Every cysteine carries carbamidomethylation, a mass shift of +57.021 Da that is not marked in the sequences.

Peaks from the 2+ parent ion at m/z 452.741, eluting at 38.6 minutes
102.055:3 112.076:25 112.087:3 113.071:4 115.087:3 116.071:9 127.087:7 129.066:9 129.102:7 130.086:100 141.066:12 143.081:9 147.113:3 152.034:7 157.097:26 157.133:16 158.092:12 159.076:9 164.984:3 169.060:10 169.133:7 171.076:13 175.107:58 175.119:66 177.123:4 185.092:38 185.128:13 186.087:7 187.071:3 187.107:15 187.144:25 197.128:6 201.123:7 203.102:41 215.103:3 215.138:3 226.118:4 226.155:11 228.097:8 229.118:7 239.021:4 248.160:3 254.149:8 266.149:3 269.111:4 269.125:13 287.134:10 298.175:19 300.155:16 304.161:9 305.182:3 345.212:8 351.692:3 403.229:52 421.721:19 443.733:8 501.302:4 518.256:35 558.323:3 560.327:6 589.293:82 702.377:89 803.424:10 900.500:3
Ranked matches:
- TTLADVER | 0.99
PTMs: none
Cleavages seen: 7 of 7
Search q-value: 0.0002
Interpreted peaks:
102.055 3 E immonium
112.076 25 ?
112.087 3 R-NH3 immonium
113.071 4 ?
115.087 3 ?
116.071 9 ?
127.087 7 ?
129.066 9 ?
129.102 7 ?
130.086 100 ?
141.066 12 ?
143.081 9 ?
147.113 3 ?
152.034 7 ?
157.097 26 ?
157.133 16 int. LA-CO
158.092 12 y1-NH3
159.076 9 int. AD-CO
164.984 3 ?
169.060 10 ?
169.133 7 ?
171.076 13 ?
175.107 58 a2
175.119 66 y1
177.123 4 ?
185.092 38 b2-H2O
185.128 13 int. LA
186.087 7 ?
187.071 3 int. AD
187.107 15 int. DV-CO
187.144 25 int. TL-CO
197.128 6 int. TL-H2O
201.123 7 int. VE-CO
203.102 41 b2
215.103 3 int. DV
215.138 3 int. TL
226.118 4 ?
226.155 11 ?
228.097 8 ?
229.118 7 int. VE
239.021 4 ?
248.160 3 ?
254.149 8 ?
266.149 3 ?
269.111 4 ?
269.125 13 ?
287.134 10 y2-NH3
298.175 19 b3-H2O
300.155 16 int. LAD
304.161 9 y2
305.182 3 ?
345.212 8 ?
351.692 3 y6++
403.229 52 y3
421.721 19 ?
443.733 8 precursor-H2O++
501.302 4 ?
518.256 35 y4
558.323 3 ?
560.327 6 ?
589.293 82 y5
702.377 89 y6
803.424 10 y7
900.500 3 ?

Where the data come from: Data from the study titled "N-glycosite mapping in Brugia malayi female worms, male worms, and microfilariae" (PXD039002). The biological source of the sample is Brugia malayi. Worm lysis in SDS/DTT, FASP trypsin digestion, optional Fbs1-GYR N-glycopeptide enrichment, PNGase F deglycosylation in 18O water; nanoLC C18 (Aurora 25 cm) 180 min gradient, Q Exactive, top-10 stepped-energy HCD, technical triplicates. Sample details: material: whole worms; time: adult female; treatment: PNGase F deglycosylation in 18O water; extract: total tryptic peptides (no enrichment). For digestion, trypsin was used. Acquired on Q Exactive with HCD.